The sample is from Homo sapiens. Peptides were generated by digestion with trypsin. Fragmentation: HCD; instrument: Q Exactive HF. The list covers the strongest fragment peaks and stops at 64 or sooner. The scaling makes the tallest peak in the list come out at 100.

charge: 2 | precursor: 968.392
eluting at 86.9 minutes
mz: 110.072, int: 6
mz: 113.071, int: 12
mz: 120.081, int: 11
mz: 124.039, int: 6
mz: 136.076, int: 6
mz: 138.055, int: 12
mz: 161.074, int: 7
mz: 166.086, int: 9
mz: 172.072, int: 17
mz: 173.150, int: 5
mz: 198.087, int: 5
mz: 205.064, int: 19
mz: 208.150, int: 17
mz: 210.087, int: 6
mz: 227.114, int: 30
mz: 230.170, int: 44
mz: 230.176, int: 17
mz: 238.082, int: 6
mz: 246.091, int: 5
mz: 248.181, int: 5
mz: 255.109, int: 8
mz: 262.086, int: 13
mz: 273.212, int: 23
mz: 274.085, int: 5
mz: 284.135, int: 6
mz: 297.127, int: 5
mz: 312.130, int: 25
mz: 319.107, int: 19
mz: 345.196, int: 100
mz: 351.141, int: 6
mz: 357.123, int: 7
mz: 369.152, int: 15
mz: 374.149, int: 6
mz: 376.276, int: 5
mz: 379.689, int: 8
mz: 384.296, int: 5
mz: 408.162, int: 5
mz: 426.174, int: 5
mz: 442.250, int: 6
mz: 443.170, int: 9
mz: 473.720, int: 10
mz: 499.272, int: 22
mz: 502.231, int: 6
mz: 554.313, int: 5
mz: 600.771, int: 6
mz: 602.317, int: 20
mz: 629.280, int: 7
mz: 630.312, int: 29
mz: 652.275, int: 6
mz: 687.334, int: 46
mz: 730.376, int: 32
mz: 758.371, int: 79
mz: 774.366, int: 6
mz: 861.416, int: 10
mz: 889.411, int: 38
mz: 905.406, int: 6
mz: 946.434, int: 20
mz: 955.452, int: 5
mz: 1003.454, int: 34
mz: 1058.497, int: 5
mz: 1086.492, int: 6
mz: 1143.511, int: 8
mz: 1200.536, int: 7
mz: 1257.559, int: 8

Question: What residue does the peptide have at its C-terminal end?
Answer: Phenylalanine [F].

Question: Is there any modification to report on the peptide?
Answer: Yes, namely a TMT 6/10/11-plex tag on the N-terminus, oxidation on M10 and oxidation on M14.

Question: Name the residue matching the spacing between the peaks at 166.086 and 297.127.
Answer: The spacing comes out at 131.041. That corresponds to methionine (M), residue mass 131.040.

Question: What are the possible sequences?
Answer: (tmt)-DPGMGAMGGM(ox)GGGM(ox)GGGMF
Conf.: strong, 85%
Alternatives: (tmt)-DPGMGAMGGM(ox)GGGMGGGM(ox)F - very weak, 5%

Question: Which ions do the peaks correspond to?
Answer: 345.20 b1, 758.37 b6, 687.33 b5, 230.17 whole tag, 889.41 b7, 1003.45 b9, 730.38 a6, 630.31 b4, 499.27 b3, 946.43 b8, 602.32 a4, 205.06 int(GM(ox)), 319.11 int(GGM(ox)G), 172.07 int(GGG), 262.09 int(GGM(ox)), 120.08 immonium F, 861.42 a7, 166.09 y1, 1143.51 b11-CH4SO, 1257.56 b13-CH4SO, 1200.54 b12-CH4SO, 1086.49 b10-CH4SO, 442.25 b2, 297.13 y2, 246.09 int(GMG)

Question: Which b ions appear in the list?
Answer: b1, b2, b3, b4, b5, b6, b7, b8 and b9.